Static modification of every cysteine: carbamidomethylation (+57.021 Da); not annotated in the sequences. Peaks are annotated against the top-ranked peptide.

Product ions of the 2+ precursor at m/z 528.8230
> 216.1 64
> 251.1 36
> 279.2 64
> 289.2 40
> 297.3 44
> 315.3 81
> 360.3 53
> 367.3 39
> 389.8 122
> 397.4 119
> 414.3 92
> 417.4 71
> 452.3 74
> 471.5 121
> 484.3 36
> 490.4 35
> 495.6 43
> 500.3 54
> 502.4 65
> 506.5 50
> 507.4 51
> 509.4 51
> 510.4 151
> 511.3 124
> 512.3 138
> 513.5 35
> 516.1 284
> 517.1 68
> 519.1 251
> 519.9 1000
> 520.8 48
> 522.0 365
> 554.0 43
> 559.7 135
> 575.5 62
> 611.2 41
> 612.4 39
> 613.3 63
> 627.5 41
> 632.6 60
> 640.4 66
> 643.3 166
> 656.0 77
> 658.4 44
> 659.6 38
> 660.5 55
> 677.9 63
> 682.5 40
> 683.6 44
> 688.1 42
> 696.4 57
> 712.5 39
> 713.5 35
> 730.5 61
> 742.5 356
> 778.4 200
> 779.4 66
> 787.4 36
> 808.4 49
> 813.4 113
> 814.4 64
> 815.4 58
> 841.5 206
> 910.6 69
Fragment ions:
y3 +AAK	289.2
y4 +Q	417.4
y6 +LL	643.3
y7 +V	742.5
y8 +V	841.5
b2 +NT	216.1
b3 +V	315.3
b4 +V	414.3
b6 +LL	640.4
b9 +QAA	910.6
b3-H2O	297.3
b5-H2O	509.4
b5-NH3	510.4
precursor-H2O++	519.9
Call: NTVVLLQAAK
Assignment confidence: 0.99
Modifications: none
Backbone bonds with an ion: 6 of 9
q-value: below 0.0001
Order not fixed by the main ion series: N1-T2

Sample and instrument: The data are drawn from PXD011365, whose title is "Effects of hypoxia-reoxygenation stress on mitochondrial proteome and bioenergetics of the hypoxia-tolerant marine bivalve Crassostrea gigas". Derived from Magallana gigas. Recorded for this sample: material: gill mitochondria; extract: phosphoprotein-enriched mitochondrial proteins. Enzyme: trypsin. Fragment tolerance: 0.5 m/z.